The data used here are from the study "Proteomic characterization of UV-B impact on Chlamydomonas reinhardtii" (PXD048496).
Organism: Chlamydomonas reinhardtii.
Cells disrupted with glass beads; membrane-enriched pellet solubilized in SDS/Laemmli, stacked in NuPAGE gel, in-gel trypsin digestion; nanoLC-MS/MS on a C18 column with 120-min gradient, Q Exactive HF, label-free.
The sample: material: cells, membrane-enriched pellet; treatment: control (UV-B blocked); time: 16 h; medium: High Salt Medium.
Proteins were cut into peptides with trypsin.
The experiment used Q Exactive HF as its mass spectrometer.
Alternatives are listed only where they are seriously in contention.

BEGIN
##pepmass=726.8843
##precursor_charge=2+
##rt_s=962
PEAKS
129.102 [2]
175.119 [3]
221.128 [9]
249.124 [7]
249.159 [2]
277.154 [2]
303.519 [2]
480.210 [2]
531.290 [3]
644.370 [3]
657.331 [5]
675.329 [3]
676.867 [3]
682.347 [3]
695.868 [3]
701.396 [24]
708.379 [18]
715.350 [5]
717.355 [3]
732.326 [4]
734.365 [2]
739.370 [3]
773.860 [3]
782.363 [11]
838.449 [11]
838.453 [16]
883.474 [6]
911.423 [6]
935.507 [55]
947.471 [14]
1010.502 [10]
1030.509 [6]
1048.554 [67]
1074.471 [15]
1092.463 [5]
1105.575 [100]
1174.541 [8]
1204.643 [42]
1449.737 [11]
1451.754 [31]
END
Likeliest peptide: TFVGP[+15.9949]PHGIQVER - fairly high
Mods: oxidation on P5
Theoretical neutral mass: 1451.7521 Da
Precursor error: +1.3 ppm
Backbone bonds with an ion: 9 of 12
Protein match: Ribulose bisphosphate carboxylase large chain (rbcL, P00877)
Position in protein: 147-159
Organism: Chlamydomonas reinhardtii
Residues whose order the peaks leave open: T1-F2, Q10-E12
Fragment matches: 1105.575 y10, 1048.554 y9, 935.507 y8, 1204.643 y11, 701.396 y6, 838.453 y7, 221.128 a2, 249.124 b2, 531.290 y4, 644.370 y5, 175.119 y1, 734.365 b7-H2O